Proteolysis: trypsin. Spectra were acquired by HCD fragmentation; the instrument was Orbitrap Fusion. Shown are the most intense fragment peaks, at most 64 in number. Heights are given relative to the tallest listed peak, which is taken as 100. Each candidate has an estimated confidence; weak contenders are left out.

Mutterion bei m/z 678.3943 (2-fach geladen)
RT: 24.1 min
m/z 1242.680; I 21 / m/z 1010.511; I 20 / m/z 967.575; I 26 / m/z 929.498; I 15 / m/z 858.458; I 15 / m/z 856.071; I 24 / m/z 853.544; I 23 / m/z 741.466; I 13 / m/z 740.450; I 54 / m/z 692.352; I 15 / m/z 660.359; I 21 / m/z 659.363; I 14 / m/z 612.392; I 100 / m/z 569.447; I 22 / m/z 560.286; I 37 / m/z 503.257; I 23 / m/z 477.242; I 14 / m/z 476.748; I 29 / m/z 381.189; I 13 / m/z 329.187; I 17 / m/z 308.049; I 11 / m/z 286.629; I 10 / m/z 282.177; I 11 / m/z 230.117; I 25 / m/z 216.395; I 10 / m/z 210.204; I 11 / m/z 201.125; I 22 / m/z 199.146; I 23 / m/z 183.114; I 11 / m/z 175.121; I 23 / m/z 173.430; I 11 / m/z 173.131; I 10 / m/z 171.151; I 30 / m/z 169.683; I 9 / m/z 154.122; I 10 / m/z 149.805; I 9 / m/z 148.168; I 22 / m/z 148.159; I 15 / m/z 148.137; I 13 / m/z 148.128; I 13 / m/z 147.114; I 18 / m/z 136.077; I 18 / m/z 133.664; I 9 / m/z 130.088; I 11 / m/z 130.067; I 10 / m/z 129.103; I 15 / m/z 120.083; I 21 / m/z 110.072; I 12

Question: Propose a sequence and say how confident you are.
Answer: ISSTNLQPIINR [99%]

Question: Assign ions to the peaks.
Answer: 175.121 [y1] | 612.392 [y5] | 740.450 [y6] | 853.544 [y7] | 967.575 [y8] | 1242.680 [y11] | 201.125 [b2] | 503.257 [b5] | 183.114 [b2-H2O] | 173.131 [a2] | 329.187 [TNL internal]

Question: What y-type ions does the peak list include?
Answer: y1, y5, y6, y7, y8 and y11.